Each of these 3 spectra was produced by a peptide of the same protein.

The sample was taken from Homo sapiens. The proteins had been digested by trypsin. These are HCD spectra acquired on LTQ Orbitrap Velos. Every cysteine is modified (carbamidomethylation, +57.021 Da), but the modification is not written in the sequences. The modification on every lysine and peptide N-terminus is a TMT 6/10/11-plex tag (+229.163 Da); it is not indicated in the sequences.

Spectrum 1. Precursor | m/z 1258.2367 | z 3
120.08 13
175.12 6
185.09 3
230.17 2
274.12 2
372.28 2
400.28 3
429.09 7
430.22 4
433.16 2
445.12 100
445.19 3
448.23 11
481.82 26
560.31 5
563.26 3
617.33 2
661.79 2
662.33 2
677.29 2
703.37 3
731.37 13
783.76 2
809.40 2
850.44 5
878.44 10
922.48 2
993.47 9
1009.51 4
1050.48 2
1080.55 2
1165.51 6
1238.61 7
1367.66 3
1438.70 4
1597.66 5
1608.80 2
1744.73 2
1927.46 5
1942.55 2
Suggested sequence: GLCGNFN(+0.98)GDTTDDFTTSMGIAEGTASLFVDSWR, probability 99%
Fragment ions: 120.08 = Imm-F; 175.12 = y1; 230.17 = whole tag; 274.12 = internal SW; 372.28 = a2; 400.28 = b2; 430.22 = y3-18; 433.16 = internal DTTD; 445.19 = internal LCGN; 448.23 = y3; 560.31 = b3; 563.26 = y4; 617.33 = b4; 662.33 = y5; 703.37 = a5; 731.37 = b5; 809.40 = y6; 850.44 = a6; 878.44 = b6; 922.48 = y7; 993.47 = b7; 1009.51 = y8; 1050.48 = b8; 1080.55 = y9; 1165.51 = b9; 1238.61 = y11; 1367.66 = y12; 1438.70 = y13; 1597.66 = b13; 1608.80 = y15; 1744.73 = b14

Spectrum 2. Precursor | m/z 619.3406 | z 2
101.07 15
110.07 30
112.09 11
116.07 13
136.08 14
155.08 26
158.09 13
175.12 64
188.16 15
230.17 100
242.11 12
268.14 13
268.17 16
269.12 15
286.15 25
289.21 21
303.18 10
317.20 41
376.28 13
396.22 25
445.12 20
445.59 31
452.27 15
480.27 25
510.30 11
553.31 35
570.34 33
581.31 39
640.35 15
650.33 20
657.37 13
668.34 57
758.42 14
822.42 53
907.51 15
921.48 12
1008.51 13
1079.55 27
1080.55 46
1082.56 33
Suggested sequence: SYTSPGLQR, probability 99%
Fragment ions: 101.07 = Imm-Q; 112.09 = Imm-R-17; 136.08 = Imm-Y; 155.08 = internal PG; 158.09 = y1-17; 175.12 = y1; 230.17 = whole tag; 242.11 = internal SPG; 268.17 = internal PGL; 286.15 = y2-17; 289.21 = a1; 303.18 = y2; 317.20 = b1; 396.22 = internal PGLQ; 452.27 = a2; 480.27 = b2; 570.34 = y5; 581.31 = b3; 640.35 = a4; 650.33 = b4-18; 657.37 = y6; 668.34 = b4; 758.42 = y7; 822.42 = b6; 921.48 = y8

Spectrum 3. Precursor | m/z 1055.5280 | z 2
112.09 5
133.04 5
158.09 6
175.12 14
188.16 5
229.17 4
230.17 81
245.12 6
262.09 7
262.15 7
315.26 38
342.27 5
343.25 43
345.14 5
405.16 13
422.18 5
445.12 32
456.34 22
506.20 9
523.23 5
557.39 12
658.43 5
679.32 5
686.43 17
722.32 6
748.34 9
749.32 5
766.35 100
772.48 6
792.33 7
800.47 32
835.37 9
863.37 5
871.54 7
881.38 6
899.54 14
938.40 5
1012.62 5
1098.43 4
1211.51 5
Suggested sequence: ILTENVICGN(+0.98)SGVTCSR, probability 99%
Fragment ions: 112.09 = Imm-R-17; 133.04 = Imm-C(cam); 158.09 = y1-17; 175.12 = y1; 230.17 = whole tag; 245.12 = y2-17; 262.09 = internal TC; 262.15 = y2; 315.26 = a1; 343.25 = b1; 345.14 = internal TEN; 405.16 = y3-17; 422.18 = y3; 456.34 = b2; 506.20 = y4-17; 523.23 = y4; 557.39 = b3; 658.43 = a4; 679.32 = y6; 686.43 = b4; 748.34 = y7-18; 749.32 = y7-17; 766.35 = y7; 772.48 = a5; 800.47 = b5; 863.37 = y8-18; 871.54 = a6; 881.38 = y8; 899.54 = b6; 938.40 = y9; 1012.62 = b7; 1098.43 = y10; 1211.51 = y11

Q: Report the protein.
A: Mucin-6 (MUC6, Q6W4X9).